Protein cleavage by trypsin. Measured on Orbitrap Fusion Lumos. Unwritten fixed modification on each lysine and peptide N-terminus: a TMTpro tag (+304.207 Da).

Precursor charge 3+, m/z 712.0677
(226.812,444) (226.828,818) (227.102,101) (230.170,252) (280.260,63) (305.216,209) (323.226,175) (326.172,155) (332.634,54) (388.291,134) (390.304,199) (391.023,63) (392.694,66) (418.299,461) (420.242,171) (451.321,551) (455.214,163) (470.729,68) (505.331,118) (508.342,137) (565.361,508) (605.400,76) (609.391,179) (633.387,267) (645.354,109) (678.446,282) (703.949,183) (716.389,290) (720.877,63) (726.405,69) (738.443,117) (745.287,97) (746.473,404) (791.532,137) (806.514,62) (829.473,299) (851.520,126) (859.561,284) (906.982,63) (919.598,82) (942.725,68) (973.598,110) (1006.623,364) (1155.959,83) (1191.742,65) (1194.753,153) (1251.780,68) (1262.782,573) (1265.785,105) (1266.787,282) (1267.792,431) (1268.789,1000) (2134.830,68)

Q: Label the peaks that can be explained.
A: 305.216 = whole tag, 420.242 = b1+, 451.321 = y1+, 508.342 = y2+, 609.391 = y3+, 645.354 = b3+, 716.389 = b4+, 829.473 = b5+, 851.520 = y5+

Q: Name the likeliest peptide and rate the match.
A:
1. DPQAIPEVELETGK [firm]

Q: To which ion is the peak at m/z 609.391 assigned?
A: The peak at m/z 609.391 is the ion y3+, which here means the last 3 residues (TGK), charge 1+.